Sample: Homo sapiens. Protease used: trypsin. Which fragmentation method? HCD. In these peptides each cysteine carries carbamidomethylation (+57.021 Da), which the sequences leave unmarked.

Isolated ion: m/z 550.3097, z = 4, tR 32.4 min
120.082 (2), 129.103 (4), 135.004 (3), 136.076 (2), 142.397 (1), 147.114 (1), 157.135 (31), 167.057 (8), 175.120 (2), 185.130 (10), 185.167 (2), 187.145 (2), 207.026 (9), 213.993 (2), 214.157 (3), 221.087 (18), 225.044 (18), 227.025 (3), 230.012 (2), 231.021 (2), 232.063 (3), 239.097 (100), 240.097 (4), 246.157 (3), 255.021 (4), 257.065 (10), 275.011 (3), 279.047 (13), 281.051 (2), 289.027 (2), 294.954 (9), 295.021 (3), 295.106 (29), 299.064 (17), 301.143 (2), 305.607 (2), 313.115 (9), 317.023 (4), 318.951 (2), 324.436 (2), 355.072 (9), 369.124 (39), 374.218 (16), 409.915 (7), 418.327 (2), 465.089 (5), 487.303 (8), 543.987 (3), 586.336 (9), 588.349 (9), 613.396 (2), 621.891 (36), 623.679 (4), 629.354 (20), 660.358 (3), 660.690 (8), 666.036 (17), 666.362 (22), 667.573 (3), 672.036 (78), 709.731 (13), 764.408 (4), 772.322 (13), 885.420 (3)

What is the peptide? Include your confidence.
ALQEENRDLRKASVTIQAR [99%]

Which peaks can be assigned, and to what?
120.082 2 ?
129.103 4 ?
135.004 3 ?
136.076 2 ?
142.397 1 ?
147.114 1 ?
157.135 31 a2
167.057 8 ?
175.120 2 y1
185.130 10 b2
185.167 2 ?
187.145 2 ?
207.026 9 ?
213.993 2 ?
214.157 3 ?
221.087 18 ?
225.044 18 ?
227.025 3 ?
230.012 2 ?
231.021 2 ?
232.063 3 ?
239.097 100 ?
240.097 4 ?
246.157 3 y2
255.021 4 ?
257.065 10 ?
275.011 3 ?
279.047 13 ?
281.051 2 ?
289.027 2 ?
294.954 9 ?
295.021 3 ?
295.106 29 ?
299.064 17 ?
301.143 2 ?
305.607 2 ?
313.115 9 ?
317.023 4 ?
318.951 2 ?
324.436 2 ?
355.072 9 ?
369.124 39 ?
374.218 16 y3
409.915 7 ?
418.327 2 ?
465.089 5 ?
487.303 8 y4
543.987 3 ?
586.336 9 y15^3+
588.349 9 y5
613.396 2 ?
621.891 36 y11^2+
623.679 4 ?
629.354 20 y16^3+
660.358 3 ?
660.690 8 ?
666.036 17 ?
666.362 22 ?
667.573 3 ?
672.036 78 y17^3+
709.731 13 y18^3+
764.408 4 ?
772.322 13 ?
885.420 3 ?